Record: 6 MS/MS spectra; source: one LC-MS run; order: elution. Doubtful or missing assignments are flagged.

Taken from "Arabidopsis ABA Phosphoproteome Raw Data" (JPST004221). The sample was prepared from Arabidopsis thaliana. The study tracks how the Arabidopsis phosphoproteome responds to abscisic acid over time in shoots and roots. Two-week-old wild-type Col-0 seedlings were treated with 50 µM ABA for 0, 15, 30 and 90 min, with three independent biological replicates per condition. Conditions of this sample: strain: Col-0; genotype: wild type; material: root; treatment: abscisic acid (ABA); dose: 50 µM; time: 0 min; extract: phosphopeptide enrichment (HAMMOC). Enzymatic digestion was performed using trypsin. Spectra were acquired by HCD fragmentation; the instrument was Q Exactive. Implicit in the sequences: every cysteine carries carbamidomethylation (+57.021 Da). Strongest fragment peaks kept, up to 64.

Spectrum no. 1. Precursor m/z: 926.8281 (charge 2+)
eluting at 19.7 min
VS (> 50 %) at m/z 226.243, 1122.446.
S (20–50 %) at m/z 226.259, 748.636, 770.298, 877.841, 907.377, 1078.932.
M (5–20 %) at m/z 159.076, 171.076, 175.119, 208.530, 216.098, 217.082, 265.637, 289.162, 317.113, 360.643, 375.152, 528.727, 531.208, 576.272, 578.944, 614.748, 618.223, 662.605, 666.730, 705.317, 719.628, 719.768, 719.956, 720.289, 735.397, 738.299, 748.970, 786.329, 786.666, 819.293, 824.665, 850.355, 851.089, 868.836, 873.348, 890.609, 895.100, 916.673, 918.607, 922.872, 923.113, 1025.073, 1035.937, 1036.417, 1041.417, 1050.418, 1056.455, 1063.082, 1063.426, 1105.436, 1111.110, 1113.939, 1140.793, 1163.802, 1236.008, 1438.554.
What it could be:
#1 NTTAS[Phospho]DM[Oxidation]ESDESAENR	90%
#2 NTT[Phospho]ASDM[Oxidation]ESDESAENR	5%
The fragments leave the site open.
Calculated mass: 1851.6466 Da; Precursor error: -2.7 ppm; Intensity explained: 17%
Identified fragments (best match):
y1: 175.119
b2: 216.098
y2: 289.162
y5: 576.272
y6: 705.317
y13-H3PO4++: 719.768
y14-H3PO4++: 770.298
y14++: 819.293
precursor-H3PO4++: 877.841
y8: 907.377
y9: 1036.417

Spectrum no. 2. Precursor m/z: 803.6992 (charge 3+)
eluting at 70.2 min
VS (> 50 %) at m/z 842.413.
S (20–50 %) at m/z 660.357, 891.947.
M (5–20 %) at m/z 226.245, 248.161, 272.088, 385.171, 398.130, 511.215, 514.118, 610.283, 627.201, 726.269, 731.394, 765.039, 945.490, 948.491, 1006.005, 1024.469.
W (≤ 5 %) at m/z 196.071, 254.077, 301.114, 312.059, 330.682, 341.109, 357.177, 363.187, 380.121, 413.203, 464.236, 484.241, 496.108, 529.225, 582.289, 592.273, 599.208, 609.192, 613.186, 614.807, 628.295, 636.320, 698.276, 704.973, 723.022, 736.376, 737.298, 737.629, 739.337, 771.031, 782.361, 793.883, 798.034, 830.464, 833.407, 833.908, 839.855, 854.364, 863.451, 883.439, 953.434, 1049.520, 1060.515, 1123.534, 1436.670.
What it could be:
#1 GS[Phospho]SSDIVPDRSPADDVAPVTDTK	55%
#2 GSS[Phospho]SDIVPDRSPADDVAPVTDTK	45%
The fragments leave the site open.
Identified fragments (best match):
y2: 248.161
b4-H3PO4: 301.114
b3: 312.059
y6++: 330.682
y3: 363.187
internal-PVTD: 413.203
y4: 464.236
b5-H2O: 496.108
b5: 514.118
b6-H3PO4: 529.225
a6: 599.208
b6-H2O: 609.192
y12++: 614.807
b6: 627.201
b7-H3PO4: 628.295
y6: 660.357
a7: 698.276
b7: 726.269
y7: 731.394
y14++: 736.376
y15++: 793.883
y8: 830.464
y16-H2O++: 833.407
y16-H2O++ isotope: 833.908
b16++: 839.855
y16++: 842.413
y17-NH3++: 883.439
y17++: 891.947
y9: 945.490
y18++: 948.491
y19++: 1006.005
y20++: 1049.520
y10: 1060.515

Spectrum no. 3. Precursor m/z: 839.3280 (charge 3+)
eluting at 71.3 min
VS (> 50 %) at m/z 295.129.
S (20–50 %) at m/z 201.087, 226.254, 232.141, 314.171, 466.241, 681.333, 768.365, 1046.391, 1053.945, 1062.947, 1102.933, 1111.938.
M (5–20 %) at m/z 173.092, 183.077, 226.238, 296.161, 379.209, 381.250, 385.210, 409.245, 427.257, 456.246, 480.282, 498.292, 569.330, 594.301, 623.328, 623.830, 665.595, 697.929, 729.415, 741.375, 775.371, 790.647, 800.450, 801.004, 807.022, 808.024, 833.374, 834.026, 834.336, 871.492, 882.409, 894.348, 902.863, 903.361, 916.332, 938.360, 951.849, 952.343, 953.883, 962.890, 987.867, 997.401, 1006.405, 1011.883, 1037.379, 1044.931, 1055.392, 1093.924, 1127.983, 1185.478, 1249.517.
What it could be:
#1 EAILAAGNESDS[Phospho]S[Phospho]DNNSSQSFGR	35%
#2 EAILAAGNES[Phospho]DSS[Phospho]DNNSSQSFGR	35%
#3 EAILAAGNES[Phospho]DS[Phospho]SDNNSSQSFGR	25%
The fragments leave the site open.
Identified fragments (best match):
a2: 173.092
b2-H2O: 183.077
b2: 201.087
y2: 232.141
b3-H2O: 296.161
b3: 314.171
y3: 379.209
b4-H2O: 409.245
b4: 427.257
y4: 466.241
b5-H2O: 480.282
b5: 498.292
b6: 569.330
y5: 594.301
y6: 681.333
y7: 768.365
y8: 882.409

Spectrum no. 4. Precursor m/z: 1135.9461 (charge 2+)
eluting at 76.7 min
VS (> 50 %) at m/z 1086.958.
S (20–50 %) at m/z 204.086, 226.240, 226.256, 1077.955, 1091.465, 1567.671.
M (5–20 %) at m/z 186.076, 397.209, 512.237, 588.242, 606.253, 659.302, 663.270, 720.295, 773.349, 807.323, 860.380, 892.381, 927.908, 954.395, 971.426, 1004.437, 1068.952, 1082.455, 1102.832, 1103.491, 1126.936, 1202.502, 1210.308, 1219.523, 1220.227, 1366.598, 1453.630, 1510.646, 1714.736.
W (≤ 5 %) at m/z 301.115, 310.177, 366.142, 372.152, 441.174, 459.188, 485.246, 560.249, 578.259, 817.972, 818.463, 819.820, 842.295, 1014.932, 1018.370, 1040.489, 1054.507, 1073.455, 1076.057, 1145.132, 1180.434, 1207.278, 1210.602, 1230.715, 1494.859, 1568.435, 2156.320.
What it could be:
#1 SGSSAS[Phospho]FGGSFQSGSSNFDSYK	70%
#2 SGSS[Phospho]ASFGGSFQSGSSNFDSYK	20%
#3 SGS[Phospho]SASFGGSFQSGSSNFDSYK	5%
The fragments leave the site open.
Identified fragments (best match):
b4-H2O: 301.115
y2: 310.177
b5-H2O: 372.152
y3: 397.209
b6-H3PO4: 459.188
y4: 512.237
b7-H3PO4: 606.253
y5: 659.302
b8-H3PO4: 663.270
b9-H3PO4: 720.295
y6: 773.349
b10-H3PO4: 807.323
y7: 860.380
y17-H3PO4++: 892.381
y18-H3PO4++: 927.908
b11-H3PO4: 954.395
y19-H3PO4++: 971.426
y9: 1004.437
y20-H3PO4++: 1014.932
y10-H2O: 1073.455
b12-H3PO4: 1082.455
precursor-H3PO4++: 1086.958
y10: 1091.465
precursor-H2O++: 1126.936
b12: 1180.434
y11-NH3: 1202.502
y11: 1219.523
y12: 1366.598
y13: 1453.630
y14: 1510.646
y15: 1567.671
y16: 1714.736

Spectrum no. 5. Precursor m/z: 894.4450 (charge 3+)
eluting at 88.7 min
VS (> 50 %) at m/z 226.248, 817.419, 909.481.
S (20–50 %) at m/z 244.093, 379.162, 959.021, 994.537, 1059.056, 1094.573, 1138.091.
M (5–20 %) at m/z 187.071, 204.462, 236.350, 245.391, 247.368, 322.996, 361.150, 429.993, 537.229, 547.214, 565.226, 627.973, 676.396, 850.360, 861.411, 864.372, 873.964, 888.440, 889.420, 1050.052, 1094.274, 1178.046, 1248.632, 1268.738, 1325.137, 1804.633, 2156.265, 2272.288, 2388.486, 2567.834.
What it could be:
#1 GEGYSAEAVALPST[Phospho]PNKNNGAITLVK	75%
#2 GEGYSAEAVALPS[Phospho]TPNKNNGAITLVK	10%
#3 another sequence or form	15%
The fragments leave the site open.
Identified fragments (best match):
b2: 187.071
b3: 244.093
internal-GYSA: 379.162
a6: 537.229
b6-H2O: 547.214
b6: 565.226
y13-H3PO4++: 676.396
y15++: 817.419
b9: 864.372
y16++: 873.964
precursor-H2O+++: 888.440
y17++: 909.481
y18++: 959.021
y19++: 994.537
y20-H2O++: 1050.052
y20++: 1059.056
y21++: 1094.573
y22++: 1138.091
y12: 1268.738

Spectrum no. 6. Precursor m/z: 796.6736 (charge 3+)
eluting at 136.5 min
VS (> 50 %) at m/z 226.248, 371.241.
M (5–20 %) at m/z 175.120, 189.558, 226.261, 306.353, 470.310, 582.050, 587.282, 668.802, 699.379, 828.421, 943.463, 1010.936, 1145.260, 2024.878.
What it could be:
#1 TGIWEYGDIQS[Phospho]DDEDNVPVR	80%
#2 TGIWEY[Phospho]GDIQSDDEDNVPVR	10%
The fragments leave the site open.
Identified fragments (best match):
y1: 175.120
y3: 371.241
y4: 470.310
b5: 587.282
y6: 699.379
y7: 828.421